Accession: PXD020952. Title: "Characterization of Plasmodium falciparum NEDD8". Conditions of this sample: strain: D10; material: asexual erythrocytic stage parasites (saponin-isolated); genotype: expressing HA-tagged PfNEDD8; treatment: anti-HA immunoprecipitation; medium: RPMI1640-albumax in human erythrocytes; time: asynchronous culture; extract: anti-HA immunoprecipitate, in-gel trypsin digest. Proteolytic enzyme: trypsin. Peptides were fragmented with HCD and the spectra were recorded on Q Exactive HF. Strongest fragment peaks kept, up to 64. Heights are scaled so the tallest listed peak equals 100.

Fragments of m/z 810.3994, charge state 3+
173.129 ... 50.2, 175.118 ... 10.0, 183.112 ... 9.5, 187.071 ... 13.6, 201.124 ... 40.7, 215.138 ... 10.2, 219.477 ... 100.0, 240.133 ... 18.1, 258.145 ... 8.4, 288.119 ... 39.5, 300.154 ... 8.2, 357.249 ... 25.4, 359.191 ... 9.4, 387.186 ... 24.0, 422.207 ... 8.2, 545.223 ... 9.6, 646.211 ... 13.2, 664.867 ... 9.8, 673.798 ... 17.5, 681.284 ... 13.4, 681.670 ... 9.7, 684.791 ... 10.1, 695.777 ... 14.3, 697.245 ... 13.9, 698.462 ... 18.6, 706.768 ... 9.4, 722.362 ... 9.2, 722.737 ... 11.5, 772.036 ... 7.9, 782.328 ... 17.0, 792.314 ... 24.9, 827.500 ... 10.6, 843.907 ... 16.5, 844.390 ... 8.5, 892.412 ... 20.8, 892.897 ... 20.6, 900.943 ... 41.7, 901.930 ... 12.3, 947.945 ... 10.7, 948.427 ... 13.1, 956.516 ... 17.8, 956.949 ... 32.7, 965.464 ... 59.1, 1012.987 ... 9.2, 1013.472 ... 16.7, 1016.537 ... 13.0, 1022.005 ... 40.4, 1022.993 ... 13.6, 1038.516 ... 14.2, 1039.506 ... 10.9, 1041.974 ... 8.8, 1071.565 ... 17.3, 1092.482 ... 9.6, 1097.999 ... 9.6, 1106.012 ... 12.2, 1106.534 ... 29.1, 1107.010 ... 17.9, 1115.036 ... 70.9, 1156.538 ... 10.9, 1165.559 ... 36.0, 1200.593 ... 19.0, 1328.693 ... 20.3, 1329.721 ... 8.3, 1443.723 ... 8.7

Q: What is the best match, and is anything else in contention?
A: VTGEIENNEDKEDEEGRKPIK
How sure: very high
Close rivals: nothing close

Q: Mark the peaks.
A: a2 at 173.129; b2-H2O at 183.112; GE internal at 187.071; b2 at 201.124; b3-H2O at 240.133; b3 at 258.145; TGE internal at 288.119; GEI internal at 300.154; y3 at 357.249; a4 at 359.191; b4 at 387.186; y11 2+ at 664.867; y6 at 698.462; y12 2+ at 722.362; y7 at 827.500; y14 2+ at 843.907; y15-NH3 2+ at 892.412; y15 2+ at 900.943; y16-NH3 2+ at 956.949; y16 2+ at 965.464; y17-H2O 2+ at 1012.987; y17-NH3 2+ at 1013.472; y17 2+ at 1022.005; y9 at 1071.565; y19-H2O 2+ at 1106.012; y19-NH3 2+ at 1106.534; y19 2+ at 1115.036; y20-H2O 2+ at 1156.538; y20 2+ at 1165.559; y11 at 1328.693; y12 at 1443.723

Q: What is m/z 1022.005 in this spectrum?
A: The annotation at m/z 1022.005 is y17 2+, which stands for the last 17 residues (IENNEDKEDEEGRKPIK), charge 2+.

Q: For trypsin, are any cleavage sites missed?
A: Number missed: 2, directly after K11 and R17.

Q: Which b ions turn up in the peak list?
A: b2, b3 and b4.